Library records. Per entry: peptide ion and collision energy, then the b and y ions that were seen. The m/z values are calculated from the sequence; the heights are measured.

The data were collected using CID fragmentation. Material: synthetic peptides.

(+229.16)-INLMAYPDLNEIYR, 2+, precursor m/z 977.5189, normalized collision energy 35
338.182	1	y2
343.254	11	b1
451.266	8	y3
457.297	23	b2
570.381	29	b3
580.309	2	y4
694.352	3	y5
701.422	41	b4
772.459	51	b5
807.436	100	y6
922.463	4	y7
935.522	69	b6
1019.516	55	y8
1147.602	59	b8
1182.579	30	y9
1253.616	33	y10
1260.686	4	b9
1374.729	2	b10
1384.657	29	y11
1497.741	10	y12
1503.771	7	b11
1611.784	27	y13
1616.856	3	b12
1779.919	5	b13

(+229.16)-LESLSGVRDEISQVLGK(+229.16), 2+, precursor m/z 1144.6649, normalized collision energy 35
343.254	17	b1
376.276	21	y1
433.297	31	y2
472.297	17	b2
546.381	24	y3
559.329	12	b3
645.450	19	y4
658.356	2	b10^2
672.413	12	b4
687.401	2	y10^2
714.898	2	b11^2
736.935	2	y11^2
758.414	5	b12^2
759.445	10	b5
765.446	7	y12^2
773.508	10	y5
808.962	12	y13^2
816.466	12	b6
822.444	14	b13^2
860.540	29	y6
865.504	10	y14^2
871.978	17	b14^2
909.020	74	y15^2
915.535	19	b7
928.520	19	b15^2
957.031	19	b16^2
973.624	29	y7
1071.636	40	b8
1102.667	100	y8
1186.663	74	b9
1217.694	31	y9
1315.706	24	b10
1373.795	10	y10
1428.790	24	b11
1472.863	2	y11
1515.822	12	b12
1529.885	12	y12
1616.917	14	y13
1643.880	24	b13
1730.001	5	y14
1742.949	26	b14
1817.033	14	y15
1856.033	38	b15
1913.054	24	b16
1946.076	5	y16

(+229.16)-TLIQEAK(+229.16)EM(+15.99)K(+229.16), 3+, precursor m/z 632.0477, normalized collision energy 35
331.218	12	b1
376.276	13	y1
444.302	15	b2
505.309	6	y4^2
523.311	10	y2
540.828	52	y5^2
557.386	28	b3
605.349	100	y6^2
621.895	27	b7^2
652.354	7	y3
669.379	17	y7^2
685.445	17	b4
686.416	61	b8^2
725.921	20	y8^2
759.934	12	b9^2
782.463	14	y9^2
814.487	41	b5
885.524	10	b6

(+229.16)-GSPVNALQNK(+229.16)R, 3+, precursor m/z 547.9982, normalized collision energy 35
175.119	12	y1
266.692	4	y2^2
287.192	8	b1
323.714	4	y3^2
374.224	27	b2
387.743	6	y4^2
444.285	8	y5^2
471.276	6	b3
479.803	8	y6^2
532.377	100	y2
536.825	15	y7^2
570.345	29	b4
586.359	12	y8^2
634.885	38	y9^2
646.420	8	y3
678.401	50	y10^2
684.388	27	b5
734.438	77	b10^2
755.425	37	b6
774.478	10	y4
868.509	12	b7
887.562	2	y5
996.568	4	b8
1072.642	2	y7
1110.610	2	b9

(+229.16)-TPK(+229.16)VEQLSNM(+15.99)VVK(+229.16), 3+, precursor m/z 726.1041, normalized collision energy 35
287.710	3	y3^2
331.218	26	b1
376.276	53	y1
393.268	8	b3^2
428.271	8	b2
442.802	18	b4^2
475.344	74	y2
507.323	63	b5^2
571.353	66	b6^2
574.413	47	y3
582.336	3	y8^2
627.895	100	b7^2
671.411	45	b8^2
696.392	5	y10^2
728.432	8	b9^2
785.529	3	b3
801.950	55	b10^2
835.491	18	y5
851.484	66	b11^2
884.597	3	b4
901.018	47	b12^2
922.523	37	y6
923.547	79	y12^2
1013.640	5	b5
1035.607	11	y7
1141.698	5	b6
1163.666	8	y8
1254.782	8	b7
1292.708	8	y9
1341.814	5	b8

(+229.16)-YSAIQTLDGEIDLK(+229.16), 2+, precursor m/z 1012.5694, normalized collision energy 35
376.276	13	y1
393.234	10	b1
480.266	17	b2
489.360	67	y2
551.303	31	b3
604.387	13	y3
664.387	31	b4
717.471	16	y4
792.445	31	b5
846.513	3	y5
893.493	20	b6
903.535	100	y6
1018.562	9	y7
1121.604	86	b8
1131.646	14	y8
1178.625	4	b9
1232.694	23	y9
1307.668	15	b10
1360.752	10	y10
1420.752	8	b11
1473.836	9	y11
1535.779	38	b12
1544.873	5	y12
1631.905	9	y13
1648.863	5	b13

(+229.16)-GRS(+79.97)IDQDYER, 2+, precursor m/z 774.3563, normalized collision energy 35
287.192	2	b1
443.293	11	b2
467.225	67	y3
541.247	2	b7^2
582.252	5	y4
631.264	1	y9^2
687.300	4	b9^2
710.310	100	y5
723.375	3	b4
825.337	9	y6
838.402	70	b5
938.421	9	y7
966.461	4	b6
1081.488	40	b7
1105.420	7	y8
1244.551	1	b8
1373.594	8	b9

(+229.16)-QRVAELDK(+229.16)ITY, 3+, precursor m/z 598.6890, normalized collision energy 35
182.081	3	y1
257.669	8	b2^2
283.129	8	y2
307.203	3	b3^2
342.721	3	b4^2
358.229	3	b1
407.243	27	b5^2
463.785	10	b6^2
514.330	2	b2
521.298	100	b7^2
555.816	1	y7^2
613.398	3	b3
684.435	2	b4
699.927	26	b8^2
718.919	6	y10^2
753.471	55	y4
756.469	23	b9^2
806.993	6	b10^2
813.478	6	b5
868.498	11	y5
926.562	2	b6
981.582	12	y6
1041.589	10	b7
1110.624	1	y7
1181.661	1	y8
1280.730	1	y9

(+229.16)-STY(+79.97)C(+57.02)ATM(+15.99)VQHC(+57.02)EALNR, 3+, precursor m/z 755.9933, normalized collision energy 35
289.162	3	y2
317.202	1	b1
402.246	5	y3
450.211	16	y7^2
473.283	13	y4
514.241	2	y8^2
563.775	11	y9^2
602.326	10	y5
637.292	9	y10^2
661.280	4	b3
687.816	10	y11^2
723.335	100	y12^2
762.356	23	y6
803.350	2	y13^2
821.310	5	b4
832.827	5	b11^2
892.347	13	b5
897.348	10	b12^2
899.415	35	y7
924.865	3	y14^2
932.867	8	b13^2
975.389	22	y15^2
989.409	8	b14^2
993.395	4	b6
1027.474	17	y8
1046.430	13	b15^2
1126.542	8	y9
1140.430	3	b7
1239.499	5	b8
1367.557	5	b9

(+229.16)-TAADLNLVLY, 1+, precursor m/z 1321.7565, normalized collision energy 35
402.255	1	b2
473.292	3	b3
588.319	30	b4
701.403	11	b5
815.446	37	b6
928.530	67	b7
1027.599	100	b8
1140.683	86	b9

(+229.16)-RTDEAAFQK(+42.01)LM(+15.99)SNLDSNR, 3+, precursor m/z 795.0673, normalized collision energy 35
289.162	1	y2
301.677	26	b3^2
359.678	3	y6^2
366.198	5	b4^2
376.194	34	y3
386.271	2	b1
401.716	2	b5^2
437.235	6	b6^2
476.711	1	y8^2
491.221	16	y4
510.769	14	b7^2
533.253	2	y9^2
574.799	27	b8^2
602.346	11	b3
604.305	11	y5
618.306	3	y10^2
659.851	100	b9^2
682.335	3	y11^2
716.393	85	b10^2
718.348	14	y6
731.389	4	b4
755.870	3	y12^2
802.426	4	b5
805.380	27	y7
833.427	9	b12^2
873.463	12	b6
890.448	19	b13^2
891.428	7	y15^2
946.991	14	b14^2
948.941	2	y16^2
952.415	29	y8
1004.504	61	b15^2
1020.531	11	b7
1048.020	3	b16^2
1065.499	20	y9
1105.042	9	b17^2
1148.590	10	b8
1235.605	9	y10
1318.695	5	b9
1363.663	2	y11
1431.779	3	b10
1781.849	2	y15